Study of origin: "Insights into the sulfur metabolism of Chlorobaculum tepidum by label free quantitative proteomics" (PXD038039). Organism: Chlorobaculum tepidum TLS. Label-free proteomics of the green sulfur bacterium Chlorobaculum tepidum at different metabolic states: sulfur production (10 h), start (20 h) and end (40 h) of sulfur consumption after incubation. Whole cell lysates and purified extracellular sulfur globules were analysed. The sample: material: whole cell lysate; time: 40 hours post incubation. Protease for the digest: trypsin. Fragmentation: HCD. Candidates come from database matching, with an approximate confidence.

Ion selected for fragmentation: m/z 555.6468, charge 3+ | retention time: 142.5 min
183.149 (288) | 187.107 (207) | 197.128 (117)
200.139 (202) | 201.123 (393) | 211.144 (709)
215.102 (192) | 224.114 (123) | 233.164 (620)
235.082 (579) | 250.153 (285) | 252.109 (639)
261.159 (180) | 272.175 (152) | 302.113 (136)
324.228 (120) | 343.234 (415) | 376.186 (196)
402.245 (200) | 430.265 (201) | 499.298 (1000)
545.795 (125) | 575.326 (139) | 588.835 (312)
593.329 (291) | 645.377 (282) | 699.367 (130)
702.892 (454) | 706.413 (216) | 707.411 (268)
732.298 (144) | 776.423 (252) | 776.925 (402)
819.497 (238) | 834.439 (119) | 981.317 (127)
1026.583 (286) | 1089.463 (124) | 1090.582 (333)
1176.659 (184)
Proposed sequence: LFDIGGDKLIYSPVK
P(correct): 99%
Also possible: none in contention
Chemical formula: C79H125N17O22
Theoretical neutral mass: 1663.9185 Da
Matched intensity: 37%
Backbone bonds with an ion: 9 of 14
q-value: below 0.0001
From protein: Phosphoenolpyruvate-protein phosphotransferase (ptsI, Q8KFW6)
Species: Chlorobaculum tepidum
Precursor neutral mass: 1663.919 Da
Identified fragments: 233.164 = a2; 261.159 = b2; 343.234 = y3; 376.186 = b3; 430.265 = y4; 588.835 = y11++; 593.329 = y5; 645.377 = y12++; 702.892 = y13++; 706.413 = y6; 776.423 = y14++; 776.925 = y14++ isotope; 819.497 = y7; 1176.659 = y11